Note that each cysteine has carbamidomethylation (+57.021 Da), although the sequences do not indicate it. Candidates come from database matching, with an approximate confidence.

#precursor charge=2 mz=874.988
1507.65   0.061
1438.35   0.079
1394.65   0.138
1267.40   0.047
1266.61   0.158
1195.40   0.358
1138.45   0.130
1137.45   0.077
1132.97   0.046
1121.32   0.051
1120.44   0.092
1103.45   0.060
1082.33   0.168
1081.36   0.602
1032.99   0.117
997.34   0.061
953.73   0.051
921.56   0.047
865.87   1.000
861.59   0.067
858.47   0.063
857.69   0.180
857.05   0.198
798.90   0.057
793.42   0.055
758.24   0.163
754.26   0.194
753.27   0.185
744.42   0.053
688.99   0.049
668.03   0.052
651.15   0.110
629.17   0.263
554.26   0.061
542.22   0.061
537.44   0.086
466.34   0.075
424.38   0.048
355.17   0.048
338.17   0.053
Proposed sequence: QLLQANPILESFGNAK(+6.02) - 0.99
Monoisotopic mass: 1747.9564 Da
From protein: Myosin-10 (Myh10, Q61879)
Residues: 217-232
Observed mass: 1747.961 Da
Residues the ladder does not order: Q1-L2, P7-L9, F12-K16
Fragment assignments: y5 = 542.22; y6 = 629.17; y7 = 758.24; y10 = 1081.36; y11 = 1195.40; y12 = 1266.61; y13 = 1394.65; y14^2 = 754.26; b3 = 355.17; b5 = 554.26; b6 = 668.03; b10 = 1120.44; b4-NH3 = 466.34; b6-NH3 = 651.15; b10-NH3 = 1103.45; precursor-H2O^2 = 865.87; y10 iso1 = 1082.33; b10 iso1 = 1121.32

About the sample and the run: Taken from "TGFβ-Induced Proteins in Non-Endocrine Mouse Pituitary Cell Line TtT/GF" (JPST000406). Sample organism: Mus musculus. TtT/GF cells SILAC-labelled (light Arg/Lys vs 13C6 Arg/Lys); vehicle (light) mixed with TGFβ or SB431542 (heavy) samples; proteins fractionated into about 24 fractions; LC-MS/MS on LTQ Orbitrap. Sample details: strain: TtT/GF; material: cultured cells; silac mix: vehicle (light) and SB431542 TGFβ receptor I inhibitor (heavy); fraction: fraction 10. Cleavage enzyme: trypsin. The spectra were recorded on LTQ Orbitrap. Fragment tolerance: 0.5 m/z.